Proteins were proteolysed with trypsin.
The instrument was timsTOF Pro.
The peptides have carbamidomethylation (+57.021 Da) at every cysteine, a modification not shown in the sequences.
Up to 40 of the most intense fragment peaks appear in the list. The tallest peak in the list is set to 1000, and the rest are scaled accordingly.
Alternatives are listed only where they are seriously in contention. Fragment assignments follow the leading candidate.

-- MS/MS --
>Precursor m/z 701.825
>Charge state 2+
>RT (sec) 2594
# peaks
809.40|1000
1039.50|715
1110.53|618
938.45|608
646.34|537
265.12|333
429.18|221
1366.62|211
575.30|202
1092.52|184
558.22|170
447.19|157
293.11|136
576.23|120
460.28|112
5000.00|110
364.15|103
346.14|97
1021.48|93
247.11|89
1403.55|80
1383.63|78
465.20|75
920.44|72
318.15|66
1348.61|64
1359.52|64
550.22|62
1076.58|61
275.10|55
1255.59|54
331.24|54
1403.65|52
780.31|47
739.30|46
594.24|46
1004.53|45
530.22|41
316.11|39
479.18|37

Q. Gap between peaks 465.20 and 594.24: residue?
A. The spacing of 129.04 matches glutamate (E), whose residue mass is 129.04.

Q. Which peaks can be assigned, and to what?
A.
* 331.24 = y3 +ALK
* 460.28 = y4 +E
* 575.30 = y5 +D
* 646.34 = y6 +A
* 809.40 = y7 +Y
* 938.45 = y8 +E
* 1039.50 = y9 +T
* 1110.53 = y10 +A
* 293.11 = b2 +EY
* 364.15 = b3 +A
* 465.20 = b4 +T
* 594.24 = b5 +E
* 920.44 = y8-18
* 1021.48 = y9-18
* 1092.52 = y10-18
* 1255.59 = y11-18
* 275.10 = b2-18
* 346.14 = b3-18
* 447.19 = b4-18
* 576.23 = b5-18
* 739.30 = b6-18
* 265.12 = a2
* 316.11 = int ADE
* 479.18 = int EYAD

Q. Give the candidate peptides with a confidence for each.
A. EYATEYADEALK
Conf.: confident
Alternatives: none found

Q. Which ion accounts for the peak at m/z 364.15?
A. m/z 364.15 is due to b3, that is, the first 3 residues (EYA), charge 1+.

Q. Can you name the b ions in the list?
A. b2, b3, b4 and b5.

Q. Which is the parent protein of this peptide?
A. Uncharacterized protein (EDS130_LOCUS25633, A0A814X3F0, Adineta ricciae), residues 310 to 321; the same sequence is also encoded elsewhere (other genes: 8).

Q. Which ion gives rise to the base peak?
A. Peak m/z 809.40 -> y7: the last 7 residues (YADEALK), charge 1+.